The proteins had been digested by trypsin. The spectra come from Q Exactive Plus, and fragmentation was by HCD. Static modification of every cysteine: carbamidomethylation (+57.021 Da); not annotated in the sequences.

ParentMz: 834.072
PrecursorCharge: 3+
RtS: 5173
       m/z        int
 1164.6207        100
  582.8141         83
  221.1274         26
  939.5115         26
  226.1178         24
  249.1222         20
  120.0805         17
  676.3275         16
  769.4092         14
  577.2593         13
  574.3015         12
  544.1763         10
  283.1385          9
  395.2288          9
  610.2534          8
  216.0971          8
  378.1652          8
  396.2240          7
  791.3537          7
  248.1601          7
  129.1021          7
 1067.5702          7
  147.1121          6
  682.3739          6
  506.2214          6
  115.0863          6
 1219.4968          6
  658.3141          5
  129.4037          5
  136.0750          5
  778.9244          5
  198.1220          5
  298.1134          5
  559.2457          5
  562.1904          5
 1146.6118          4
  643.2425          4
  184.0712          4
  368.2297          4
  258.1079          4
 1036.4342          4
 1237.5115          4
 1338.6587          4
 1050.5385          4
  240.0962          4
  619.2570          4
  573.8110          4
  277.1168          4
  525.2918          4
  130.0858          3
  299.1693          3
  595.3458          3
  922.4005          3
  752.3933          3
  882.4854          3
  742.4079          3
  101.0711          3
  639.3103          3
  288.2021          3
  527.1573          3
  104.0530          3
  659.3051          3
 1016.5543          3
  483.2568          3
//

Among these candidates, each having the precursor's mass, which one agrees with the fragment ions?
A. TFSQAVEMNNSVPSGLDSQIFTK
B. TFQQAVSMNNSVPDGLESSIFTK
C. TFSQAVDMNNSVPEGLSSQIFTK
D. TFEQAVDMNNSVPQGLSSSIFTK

D (TFEQAVDMNNSVPQGLSSSIFTK). Tally of matched b and y ions: 5 for A, 7 for B, 5 for C and 20 for D.

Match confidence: confident, 99%
Ions assigned: 147.11 y1, 248.16 y2, 395.23 y3, 595.35 y5, 682.37 y6, 769.41 y7, 882.49 y8, 939.51 y9, 1067.57 y10, 1164.62 y11, 582.81 y11(2+), 249.12 b2, 378.17 b3, 506.22 b4, 577.26 b5, 676.33 b6, 791.35 b7, 922.40 b8, 1036.43 b9, 1237.51 b11, 129.10 y1-H2O, 130.09 y1-NH3, 1050.54 y10-NH3, 1146.61 y11-H2O, 573.81 y11-H2O(2+), 574.30 y11-NH3(2+), 559.25 b5-H2O, 658.31 b6-H2O, 659.31 b6-NH3, 1219.50 b11-H2O, 221.13 a2, 198.12 PQ-CO internal, 226.12 PQ internal, 240.10 EQ-H2O internal, 258.11 EQ internal, 277.12 FE internal, 283.14 PQG internal, 299.17 QAV internal, 396.22 PQGL internal, 483.26 PQGLS internal, 101.07 imm. Q, 104.05 imm. M, 120.08 imm. F